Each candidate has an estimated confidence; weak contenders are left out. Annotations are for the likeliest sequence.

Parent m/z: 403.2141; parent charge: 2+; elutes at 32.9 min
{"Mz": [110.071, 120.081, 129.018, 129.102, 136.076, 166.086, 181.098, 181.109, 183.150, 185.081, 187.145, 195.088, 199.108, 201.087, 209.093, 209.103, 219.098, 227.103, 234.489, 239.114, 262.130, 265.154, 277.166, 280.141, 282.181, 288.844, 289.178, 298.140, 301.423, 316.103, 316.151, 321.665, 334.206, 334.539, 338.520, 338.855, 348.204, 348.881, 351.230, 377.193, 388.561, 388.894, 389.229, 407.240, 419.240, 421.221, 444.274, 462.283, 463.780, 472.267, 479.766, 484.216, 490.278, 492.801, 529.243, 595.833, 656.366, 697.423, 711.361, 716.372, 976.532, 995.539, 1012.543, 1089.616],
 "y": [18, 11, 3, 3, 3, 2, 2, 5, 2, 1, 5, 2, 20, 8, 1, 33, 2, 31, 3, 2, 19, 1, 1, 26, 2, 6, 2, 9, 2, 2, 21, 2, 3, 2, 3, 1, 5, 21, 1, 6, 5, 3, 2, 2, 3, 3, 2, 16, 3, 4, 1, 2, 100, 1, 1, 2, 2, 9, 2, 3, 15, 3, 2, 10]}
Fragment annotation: y2 at 219.10, y3 at 316.15, b2 at 209.10, b3 at 280.14, b4 at 377.19, b5 at 490.28, b7 at 716.37, y2-H2O at 201.09, y3-H2O at 298.14, b3-H2O at 262.13, b5-H2O at 472.27, a2 at 181.11, a5 at 462.28, internal PE-CO at 199.11, internal PE-H2O at 209.09, internal PE at 227.10, internal APL at 282.18, imm H at 110.07
Peptide call: HAAPLPEA
Estimated confidence: very strong
Next best: none found
Modified residues: none; Molecular formula: C36H56N10O11; Precursor error: +0.8 ppm; Intensity explained: 66%; Bond coverage: 6 of 7; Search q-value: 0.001; Species: Homo sapiens; Order taken from the database: H1-A2

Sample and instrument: The material is from Homo sapiens. Experimental condition: material: primary tumor tissue (colon); clinical group: colorectal adenocarcinoma; extract: HLA class I peptides (W6/32 immunoprecipitation). No protease digestion was performed before the peptides were measured. The data come from Orbitrap Ascend.